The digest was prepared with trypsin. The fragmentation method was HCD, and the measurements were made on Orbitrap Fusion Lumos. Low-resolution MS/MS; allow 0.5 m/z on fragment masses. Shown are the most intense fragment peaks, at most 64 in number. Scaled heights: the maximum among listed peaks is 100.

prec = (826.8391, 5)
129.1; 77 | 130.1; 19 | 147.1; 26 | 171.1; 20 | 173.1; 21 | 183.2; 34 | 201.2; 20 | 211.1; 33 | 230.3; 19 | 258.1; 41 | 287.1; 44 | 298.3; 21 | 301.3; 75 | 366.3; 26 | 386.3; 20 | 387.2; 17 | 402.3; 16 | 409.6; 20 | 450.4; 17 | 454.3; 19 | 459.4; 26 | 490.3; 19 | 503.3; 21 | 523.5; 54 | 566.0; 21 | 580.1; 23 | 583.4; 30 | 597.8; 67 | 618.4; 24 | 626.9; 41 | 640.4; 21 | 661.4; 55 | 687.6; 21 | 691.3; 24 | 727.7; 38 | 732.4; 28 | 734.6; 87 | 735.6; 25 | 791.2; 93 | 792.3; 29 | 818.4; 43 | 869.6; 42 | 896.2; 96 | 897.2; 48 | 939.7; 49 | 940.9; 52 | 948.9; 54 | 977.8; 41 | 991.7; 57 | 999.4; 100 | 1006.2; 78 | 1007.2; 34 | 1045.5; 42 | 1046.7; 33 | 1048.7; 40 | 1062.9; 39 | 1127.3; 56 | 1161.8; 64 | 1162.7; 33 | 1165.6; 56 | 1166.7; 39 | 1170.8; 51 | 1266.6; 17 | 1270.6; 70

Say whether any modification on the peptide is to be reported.
Nope.

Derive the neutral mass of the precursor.
(m/z − 1.00728) × 5 = 4129.159 Da.

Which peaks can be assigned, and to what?
y1 at 147.1, y3 at 301.3, y4 at 402.3, y11 at 1165.6, y11²⁺ at 583.4, y14²⁺ at 734.6, y17²⁺ at 896.2, y18²⁺ at 939.7, y27³⁺ at 948.9, y28³⁺ at 991.7, b4 at 503.3, b5 at 618.4, b7 at 818.4, b7²⁺ at 409.6, b8²⁺ at 459.4, b10 at 1045.5, b10²⁺ at 523.5, b11²⁺ at 580.1, b13²⁺ at 687.6, b19²⁺ at 1006.2, b20²⁺ at 1062.9, b21²⁺ at 1127.3, b22²⁺ at 1170.8, y1-H2O at 129.1, b2-H2O at 211.1, b24-H2O²⁺ at 1266.6, a2 at 201.2, b6²⁺ or b3 at 366.3, b10 isotope at 1046.7, y11 isotope at 1166.7

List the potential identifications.
VEHHDLSVAGLQSPDRVLGLESPLISSKPQSHSLNTPGK
Confidence in the match: very strong

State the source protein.
Rho guanine nucleotide exchange factor 12 (Arhgef12, Q8R4H2), residues 1164 to 1202.